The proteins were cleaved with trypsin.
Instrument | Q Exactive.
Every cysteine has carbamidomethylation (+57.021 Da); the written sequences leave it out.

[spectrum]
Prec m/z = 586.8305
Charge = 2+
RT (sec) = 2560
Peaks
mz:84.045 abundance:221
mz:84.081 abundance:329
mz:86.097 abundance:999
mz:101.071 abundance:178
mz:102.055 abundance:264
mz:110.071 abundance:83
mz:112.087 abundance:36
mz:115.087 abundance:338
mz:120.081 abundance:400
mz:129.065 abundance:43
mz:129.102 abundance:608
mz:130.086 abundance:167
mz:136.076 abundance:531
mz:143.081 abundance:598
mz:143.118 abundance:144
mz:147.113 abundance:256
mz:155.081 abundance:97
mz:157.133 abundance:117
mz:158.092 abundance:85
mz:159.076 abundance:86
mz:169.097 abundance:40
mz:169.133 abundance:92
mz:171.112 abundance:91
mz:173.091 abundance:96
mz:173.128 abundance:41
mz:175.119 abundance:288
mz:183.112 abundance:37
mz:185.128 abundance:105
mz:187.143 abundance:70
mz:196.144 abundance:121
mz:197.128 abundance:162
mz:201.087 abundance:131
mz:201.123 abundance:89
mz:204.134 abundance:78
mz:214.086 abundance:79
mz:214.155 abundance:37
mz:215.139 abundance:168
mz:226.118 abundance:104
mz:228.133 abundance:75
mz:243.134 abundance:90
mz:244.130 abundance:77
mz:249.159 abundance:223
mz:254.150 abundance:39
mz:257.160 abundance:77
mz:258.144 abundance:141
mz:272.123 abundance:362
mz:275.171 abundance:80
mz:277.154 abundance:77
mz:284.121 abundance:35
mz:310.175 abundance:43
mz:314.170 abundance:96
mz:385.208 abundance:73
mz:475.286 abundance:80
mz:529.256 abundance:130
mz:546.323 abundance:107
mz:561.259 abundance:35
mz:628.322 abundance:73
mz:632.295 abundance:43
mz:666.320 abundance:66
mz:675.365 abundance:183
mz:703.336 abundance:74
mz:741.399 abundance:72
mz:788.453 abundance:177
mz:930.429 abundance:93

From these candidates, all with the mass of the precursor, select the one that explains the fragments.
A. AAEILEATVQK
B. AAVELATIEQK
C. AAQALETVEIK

It is A, AAEILEATVQK.

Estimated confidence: almost certain
Matched peaks: 84.045 [E-H2O immonium], 84.081 [K-NH3 immonium], 86.097 [L/I immonium], 101.071 [Q immonium], 102.055 [E immonium], 115.087 [a2], 129.102 [y1-H2O], 130.086 [y1-NH3], 143.081 [b2], 147.113 [y1], 244.130 [a3], 257.160 [y2-H2O], 258.144 [y2-NH3], 272.123 [b3], 275.171 [y2], 314.170 [int. AEI], 385.208 [b4], 475.286 [y4], 546.323 [y5], 675.365 [y6], 788.453 [y7]